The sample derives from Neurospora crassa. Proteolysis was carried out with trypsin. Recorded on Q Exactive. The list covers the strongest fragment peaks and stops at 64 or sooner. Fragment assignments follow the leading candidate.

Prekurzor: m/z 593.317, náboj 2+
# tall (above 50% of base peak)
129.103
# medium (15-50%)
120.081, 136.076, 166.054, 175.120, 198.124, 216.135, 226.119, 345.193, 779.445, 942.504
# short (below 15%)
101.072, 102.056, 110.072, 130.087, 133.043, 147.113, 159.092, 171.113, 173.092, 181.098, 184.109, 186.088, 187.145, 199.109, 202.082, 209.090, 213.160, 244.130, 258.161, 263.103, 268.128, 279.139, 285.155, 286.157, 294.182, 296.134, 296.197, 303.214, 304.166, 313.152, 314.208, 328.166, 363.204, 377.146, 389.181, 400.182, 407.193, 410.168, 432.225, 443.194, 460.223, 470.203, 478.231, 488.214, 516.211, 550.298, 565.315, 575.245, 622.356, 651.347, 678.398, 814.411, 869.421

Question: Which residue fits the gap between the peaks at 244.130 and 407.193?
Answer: Spacing 163.063 -> tyrosine (Y), residue mass 163.063.

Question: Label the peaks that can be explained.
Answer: 147.113 y_1, 303.214 y_2, 565.315 y_4, 678.398 y_5, 779.445 y_6, 942.504 y_7, 244.130 b_2, 407.193 b_3, 129.103 y_1-H2O, 130.087 y_1-NH3, 226.119 b_2-H2O, 389.181 b_3-H2O, 216.135 a_2, 120.081 F immonium, 136.076 Y immonium

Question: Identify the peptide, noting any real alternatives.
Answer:
1) DKYTIFDRK: 99%

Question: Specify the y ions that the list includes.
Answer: y1, y2, y4, y5, y6 and y7.

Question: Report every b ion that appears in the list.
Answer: b2 and b3.

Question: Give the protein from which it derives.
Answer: Large ribosomal subunit protein mL60 (mrpl31, U9W8F2), residues 76 to 84.

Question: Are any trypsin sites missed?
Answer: Cleavage was missed after K2 and R8, for a total of 2.